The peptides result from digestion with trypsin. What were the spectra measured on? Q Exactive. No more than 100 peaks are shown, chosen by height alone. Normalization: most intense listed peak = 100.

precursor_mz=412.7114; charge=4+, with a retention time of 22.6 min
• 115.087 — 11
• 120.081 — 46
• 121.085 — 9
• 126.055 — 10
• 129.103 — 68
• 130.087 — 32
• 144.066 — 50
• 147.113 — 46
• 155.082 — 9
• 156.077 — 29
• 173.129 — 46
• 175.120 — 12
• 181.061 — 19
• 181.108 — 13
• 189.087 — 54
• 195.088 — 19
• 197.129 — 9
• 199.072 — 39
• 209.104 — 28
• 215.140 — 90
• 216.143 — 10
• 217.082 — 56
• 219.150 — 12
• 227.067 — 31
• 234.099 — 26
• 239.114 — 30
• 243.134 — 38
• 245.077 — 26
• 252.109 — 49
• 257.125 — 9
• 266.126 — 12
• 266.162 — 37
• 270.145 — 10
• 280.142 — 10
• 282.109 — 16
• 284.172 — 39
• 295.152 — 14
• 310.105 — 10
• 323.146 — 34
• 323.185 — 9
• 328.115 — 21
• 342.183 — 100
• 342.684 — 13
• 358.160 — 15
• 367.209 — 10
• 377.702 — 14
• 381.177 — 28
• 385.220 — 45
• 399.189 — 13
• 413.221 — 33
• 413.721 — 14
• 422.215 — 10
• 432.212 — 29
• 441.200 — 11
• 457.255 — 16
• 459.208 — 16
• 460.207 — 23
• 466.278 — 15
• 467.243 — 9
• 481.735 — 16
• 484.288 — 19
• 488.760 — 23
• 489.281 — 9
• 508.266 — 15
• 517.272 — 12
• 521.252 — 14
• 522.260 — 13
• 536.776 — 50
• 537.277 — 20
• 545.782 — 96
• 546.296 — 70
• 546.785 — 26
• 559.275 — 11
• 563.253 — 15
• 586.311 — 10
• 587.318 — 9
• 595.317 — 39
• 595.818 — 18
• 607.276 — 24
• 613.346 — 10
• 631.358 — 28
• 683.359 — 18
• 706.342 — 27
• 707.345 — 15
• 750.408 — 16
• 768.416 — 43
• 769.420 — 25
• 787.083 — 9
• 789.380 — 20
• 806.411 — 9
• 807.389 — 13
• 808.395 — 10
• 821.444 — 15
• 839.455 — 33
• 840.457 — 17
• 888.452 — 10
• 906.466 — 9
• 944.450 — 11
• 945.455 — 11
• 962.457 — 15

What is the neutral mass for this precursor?
From (m/z − 1.00728) × 4 we get 1646.816 Da.

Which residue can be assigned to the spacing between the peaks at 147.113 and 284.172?
gap=137.059; residue=histidine (H); residue mass=137.059

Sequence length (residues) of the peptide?
15 residues.

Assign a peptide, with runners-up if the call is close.
LEDTVGGHAHFVTHK - very strong, 99%

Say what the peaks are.
- immonium F, 120.081
- immonium F 13C, 121.085
- y1-H2O+, 129.103
- y1-NH3+, 130.087
- y1+, 147.113
- a2+, 215.140
- a2+ 13C, 216.143
- b2+, 243.134
- internal-GGH, 252.109
- internal-GHA, 266.126
- y2-H2O+, 266.162
- y2+, 284.172
- internal-GGHA, 323.146
- b3+, 358.160
- y3-H2O+, 367.209
- y3+, 385.220
- b4-H2O+, 441.200
- b4+, 459.208
- y4-H2O+, 466.278
- y4+, 484.288
- y8++, 488.760
- y9-H2O++, 508.266
- y9++, 517.272
- y10-H2O++, 536.776
- y10-H2O++ 13C, 537.277
- y10++, 545.782
- y11-H2O++, 586.311
- y11++, 595.317
- y11++ 13C, 595.818
- y5-H2O+, 613.346
- y5+, 631.358
- y6-H2O+, 750.408
- y6+, 768.416
- y6+ 13C, 769.420
- y7-H2O+, 821.444
- y7+, 839.455
- y7+ 13C, 840.457